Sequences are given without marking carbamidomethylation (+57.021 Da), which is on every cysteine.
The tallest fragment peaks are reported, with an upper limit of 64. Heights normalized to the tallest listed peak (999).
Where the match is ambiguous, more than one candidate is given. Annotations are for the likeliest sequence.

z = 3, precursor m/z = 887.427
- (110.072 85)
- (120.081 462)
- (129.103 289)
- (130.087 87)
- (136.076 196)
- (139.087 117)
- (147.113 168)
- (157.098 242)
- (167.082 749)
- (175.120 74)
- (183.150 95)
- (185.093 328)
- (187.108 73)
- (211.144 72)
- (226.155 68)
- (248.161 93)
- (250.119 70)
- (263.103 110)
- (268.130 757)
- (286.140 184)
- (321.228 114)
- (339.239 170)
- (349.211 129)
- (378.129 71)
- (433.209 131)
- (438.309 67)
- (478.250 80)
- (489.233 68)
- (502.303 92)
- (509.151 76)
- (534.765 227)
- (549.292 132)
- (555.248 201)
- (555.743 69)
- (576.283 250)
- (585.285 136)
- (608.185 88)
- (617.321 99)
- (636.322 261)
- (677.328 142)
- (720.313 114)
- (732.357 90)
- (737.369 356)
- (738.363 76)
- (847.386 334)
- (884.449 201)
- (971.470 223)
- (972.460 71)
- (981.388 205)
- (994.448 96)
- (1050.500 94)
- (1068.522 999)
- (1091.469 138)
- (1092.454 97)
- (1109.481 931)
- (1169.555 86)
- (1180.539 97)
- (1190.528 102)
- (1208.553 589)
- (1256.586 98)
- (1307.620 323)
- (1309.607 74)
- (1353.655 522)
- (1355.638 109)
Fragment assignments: 120.081 imm(F); 129.103 y1-18; 130.087 y1-17; 136.076 imm(Y); 147.113 y1; 157.098 internal PS-28; 167.082 internal PS-18; 183.150 internal PI-28; 185.093 internal PS; 211.144 internal PI; 226.155 b2; 248.161 y2; 263.103 internal DF; 268.130 internal PST-18; 286.140 internal PST; 321.228 b3-18; 339.239 b3; 349.211 y3; 378.129 internal DDF; 433.209 internal TPSF; 478.250 y4; 489.233 internal PIYD; 502.303 b4; 509.151 internal YDDD; 534.765 y10(2+); 549.292 y5; 555.248 b9(2+); 576.283 y11-18(2+); 585.285 y11(2+); 636.322 y6; 677.328 y13(2+); 732.357 b6; 737.369 y7; 847.386 b7; 884.449 y8; 971.470 y9; 994.448 b8; 1050.500 y10-18; 1068.522 y10; 1091.469 b9-18; 1092.454 b9-17; 1109.481 b9; 1169.555 y11; 1190.528 b10-18; 1208.553 b10; 1256.586 y12; 1307.620 b11; 1353.655 y13
Best candidate: KPIYDDDFDVVPSTPSFTSAETTK
Certainty: confident
Chemical formula: C119H178N26O43 | Calculated mass: 2659.2541 Da | Explained intensity: 89% | Bond coverage: 21 of 23 | Organism: Neurospora crassa | Measured neutral mass: 2659.259 Da | Order not fixed by the main ion series: K1-P2

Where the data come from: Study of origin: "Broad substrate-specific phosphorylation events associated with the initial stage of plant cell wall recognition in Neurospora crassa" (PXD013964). organism=Neurospora crassa. Conditions of this sample: strain: FGSC 2489; genotype: wild type; medium: Vogel's salts, pre-grown on 2% sucrose; treatment: cellobiose; dose: 0.5%; time: 2 minute. Proteolytic enzyme: trypsin. The mass spectrometer was Q Exactive.